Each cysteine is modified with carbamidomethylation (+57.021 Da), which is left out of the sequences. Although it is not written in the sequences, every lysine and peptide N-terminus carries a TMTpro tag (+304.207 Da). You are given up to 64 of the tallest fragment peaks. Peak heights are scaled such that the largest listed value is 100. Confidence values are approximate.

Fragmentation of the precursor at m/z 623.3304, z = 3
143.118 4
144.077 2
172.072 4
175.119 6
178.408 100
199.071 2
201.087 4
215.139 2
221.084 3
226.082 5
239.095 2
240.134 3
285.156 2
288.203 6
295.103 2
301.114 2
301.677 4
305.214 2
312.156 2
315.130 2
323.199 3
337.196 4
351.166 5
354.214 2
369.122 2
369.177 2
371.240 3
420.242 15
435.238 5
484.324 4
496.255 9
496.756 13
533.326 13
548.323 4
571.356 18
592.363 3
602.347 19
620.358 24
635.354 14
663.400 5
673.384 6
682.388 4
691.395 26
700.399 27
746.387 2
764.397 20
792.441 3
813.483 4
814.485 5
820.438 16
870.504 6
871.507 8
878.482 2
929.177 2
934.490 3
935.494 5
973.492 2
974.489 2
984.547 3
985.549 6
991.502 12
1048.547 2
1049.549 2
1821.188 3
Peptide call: DLSAENGLESLM(ox)LR
Posterior probability: 99%
Monoisotopic mass: 1866.9682 Da; Matched intensity: 59%; Bond coverage: 12 of 13; Measured neutral mass: 1866.969 Da; Order taken from the database: N6-G7
Identified fragments: y1 175.12 | y2 288.20 | y3 435.24 | y4 548.32 | y5 635.35 | y6 764.40 | y9 1048.55 | b1 420.24 | b2 533.33 | b3 620.36 | b4 691.40 | b5 820.44 | b7 991.50 | y3-CH4SO 371.24 | y4-CH4SO 484.32 | y5-CH4SO 571.36 | y6-CH4SO 700.40 | y6-H2O 746.39 | y7-CH4SO 813.48 | y8-CH4SO 870.50 | y9-CH4SO 984.55 | b3-H2O 602.35 | b4-H2O 673.38 | b7-H2O 973.49 | a3 592.36 | a4 663.40 | a5 792.44 | precursor++ 934.49 | int. NG-CO 144.08 | int. NG 172.07 | int. AE 201.09 | int. NGL 285.16 | int. ENG 301.11 | int. AEN 315.13 | whole tag 305.21 | b7-H2O isotope 974.49 | y9 isotope 1049.55

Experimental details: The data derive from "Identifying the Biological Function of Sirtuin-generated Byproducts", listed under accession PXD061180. Organism(s): Homo sapiens. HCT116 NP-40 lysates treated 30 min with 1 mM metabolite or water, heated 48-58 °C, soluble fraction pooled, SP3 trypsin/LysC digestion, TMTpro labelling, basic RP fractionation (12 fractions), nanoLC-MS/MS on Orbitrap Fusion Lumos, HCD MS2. Conditions of this sample: strain: HCT116; material: cell lysate; extract: soluble fraction after 48-58 °C heat gradient; multiplexed treatments: water control, O-acetyl-ADP-ribose, ADP-ribose, nicotinamide, NAD, AMP (1 mM each). enzyme=trypsin. Instrument = Orbitrap Fusion Lumos; fragmentation = HCD.